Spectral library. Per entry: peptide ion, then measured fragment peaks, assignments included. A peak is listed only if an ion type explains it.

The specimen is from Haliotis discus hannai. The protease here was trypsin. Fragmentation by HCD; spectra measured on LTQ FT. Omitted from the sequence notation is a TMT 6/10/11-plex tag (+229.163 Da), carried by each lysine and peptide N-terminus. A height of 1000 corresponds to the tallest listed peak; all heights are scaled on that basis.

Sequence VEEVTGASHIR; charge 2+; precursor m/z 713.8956
    m/z 158.092: 167 [y1-NH3]
    m/z 175.119: 599 [y1]
    m/z 230.170: 1000 [intact tag]
    m/z 288.203: 69 [y2]
    m/z 301.243: 211 [a1]
    m/z 329.238: 215 [b1]
    m/z 408.235: 65 [y3-NH3]
    m/z 430.286: 63 [a2]
    m/z 458.280: 173 [b2]
    m/z 559.328: 66 [a3]
    m/z 561.293: 59 [b9-H2O++]
    m/z 587.323: 187 [b3]
    m/z 640.353: 66 [y6]
    m/z 686.392: 114 [b4]
    m/z 704.897: 73 [precursor-H2O++]
    m/z 705.385: 115 [precursor-NH3++]
    m/z 741.399: 121 [y7]
    m/z 787.439: 81 [b5]
    m/z 840.468: 118 [y8]
    m/z 844.460: 104 [b6]
    m/z 915.498: 141 [b7]
    m/z 969.511: 136 [y9]
    m/z 984.523: 106 [b8-H2O]
    m/z 1002.530: 211 [b8]
    m/z 1081.526: 499 [y10-NH3]
    m/z 1098.553: 212 [y10]
Reliability: very strong